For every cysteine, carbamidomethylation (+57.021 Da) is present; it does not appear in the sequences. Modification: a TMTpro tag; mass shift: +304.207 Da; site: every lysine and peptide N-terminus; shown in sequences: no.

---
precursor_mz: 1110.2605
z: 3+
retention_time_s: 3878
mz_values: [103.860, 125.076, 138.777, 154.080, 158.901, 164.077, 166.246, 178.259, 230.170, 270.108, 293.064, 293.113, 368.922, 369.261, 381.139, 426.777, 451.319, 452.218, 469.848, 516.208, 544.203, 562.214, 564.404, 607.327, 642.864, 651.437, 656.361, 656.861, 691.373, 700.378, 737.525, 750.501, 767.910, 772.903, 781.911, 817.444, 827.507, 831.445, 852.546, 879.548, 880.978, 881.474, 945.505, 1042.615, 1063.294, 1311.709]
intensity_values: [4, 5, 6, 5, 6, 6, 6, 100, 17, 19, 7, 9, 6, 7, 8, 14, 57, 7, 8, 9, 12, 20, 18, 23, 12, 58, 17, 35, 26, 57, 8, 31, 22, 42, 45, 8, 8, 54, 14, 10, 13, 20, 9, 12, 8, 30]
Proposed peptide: KDGSCGVSYVVQEPGDYEVSIK, 99%
Calculated monoisotopic mass: 3327.7478 Da
Precursor mass error: +3.6 ppm
Matched intensity: 70%
Backbone bonds with an ion: 15 of 21
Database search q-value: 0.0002
Protein: Filamin-C (Flnc, Q8VHX6)
Residues: 2366-2387
Taxon: Mus musculus
Observed mass: 3327.760 Da
Stretches of unproven order: G3-G6, Q12-E13, P14-D16
Peak annotations: internal PGD (270.108) | internal YE (293.113) | b1^2+ (369.261) | b2^2+ (426.777) | y1 (451.319) | internal PGDYE (562.214) | y2 (564.404) | b6^2+ (607.327) | y3 (651.437) | y9^2+ (656.361) | b7^2+ (656.861) | b8-18^2+ (691.373) | b8^2+ (700.378) | b1 (737.525) | y4 (750.501) | b9-18^2+ (772.903) | b9^2+ (781.911) | b10^2+ (831.445) | b2 (852.546) | y5 (879.548) | b11^2+ (880.978) | b11^2+ 13C (881.474) | y6 (1042.615) | y9 (1311.709)

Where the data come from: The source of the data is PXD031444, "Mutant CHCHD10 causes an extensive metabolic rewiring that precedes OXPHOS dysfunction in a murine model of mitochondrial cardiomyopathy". The sample was taken from Mus musculus. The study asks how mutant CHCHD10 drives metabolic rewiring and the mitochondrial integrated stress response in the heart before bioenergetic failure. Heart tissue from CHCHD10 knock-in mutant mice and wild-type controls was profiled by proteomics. Experimental condition: material: heart. Protease: trypsin. The mass spectrometer used was Orbitrap Fusion Lumos, with HCD as the fragmentation method.